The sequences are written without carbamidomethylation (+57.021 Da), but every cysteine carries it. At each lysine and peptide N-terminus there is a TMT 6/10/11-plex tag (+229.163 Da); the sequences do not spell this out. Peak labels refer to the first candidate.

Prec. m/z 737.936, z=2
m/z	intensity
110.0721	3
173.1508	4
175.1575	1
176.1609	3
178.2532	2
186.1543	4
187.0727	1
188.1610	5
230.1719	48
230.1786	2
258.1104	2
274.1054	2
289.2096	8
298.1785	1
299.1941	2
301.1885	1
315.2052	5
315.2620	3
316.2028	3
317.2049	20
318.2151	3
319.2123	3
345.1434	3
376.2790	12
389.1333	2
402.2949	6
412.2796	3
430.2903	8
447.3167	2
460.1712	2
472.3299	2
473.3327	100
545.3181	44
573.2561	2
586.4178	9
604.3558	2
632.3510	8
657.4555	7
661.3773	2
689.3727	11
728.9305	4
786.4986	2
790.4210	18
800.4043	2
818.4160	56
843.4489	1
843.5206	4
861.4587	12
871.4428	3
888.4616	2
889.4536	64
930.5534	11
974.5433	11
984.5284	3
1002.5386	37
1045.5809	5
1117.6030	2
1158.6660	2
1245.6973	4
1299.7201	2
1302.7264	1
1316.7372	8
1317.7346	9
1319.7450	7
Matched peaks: 376.2790 -> y1 +K | 473.3327 -> y2 +P | 586.4178 -> y3 +L | 657.4555 -> y4 +A | 786.4986 -> y5 +E | 843.5206 -> y6 +G | 930.5534 -> y7 +S | 1045.5809 -> y8 +D | 1158.6660 -> y9 +L | 317.2049 -> b1 +S | 430.2903 -> b2 +L | 545.3181 -> b3 +D | 632.3510 -> b4 +S | 689.3727 -> b5 +G | 818.4160 -> b6 +E | 889.4536 -> b7 +A | 1002.5386 -> b8 +L | 412.2796 -> b2-H2O | 800.4043 -> b6-H2O | 871.4428 -> b7-H2O | 984.5284 -> b8-H2O | 289.2096 -> a1 | 402.2949 -> a2 | 604.3558 -> a4 | 661.3773 -> a5 | 790.4210 -> a6 | 861.4587 -> a7 | 974.5433 -> a8 | 728.9305 -> parent-H2O++ | 187.0727 -> int. GE | 258.1104 -> int. GEA | 274.1054 -> int. SGE | 345.1434 -> int. SGEA | 389.1333 -> int. DSGE | 230.1719 -> tag ion
Putative IDs:
1. SLDSGEALPK 99%
Modified residues: only the fixed ones | Bond coverage: 9 of 9 | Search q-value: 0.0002 | Protein: Protein-glutamate methylesterase/protein-glutamine glutaminase (cheB, Q24T61) | Location: 190-199 | Species: Desulfitobacterium hafniense

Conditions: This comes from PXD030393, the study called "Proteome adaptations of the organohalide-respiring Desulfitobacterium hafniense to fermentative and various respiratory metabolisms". Origin (species): Desulfitobacterium hafniense DCB-2. Recorded for this sample: strain: DCB-2; material: cells; extract: OFF-Gel peptide fraction; fraction: 01. Cleavage enzyme: trypsin. Fragment spectra were generated by HCD and measured on Orbitrap Fusion Lumos.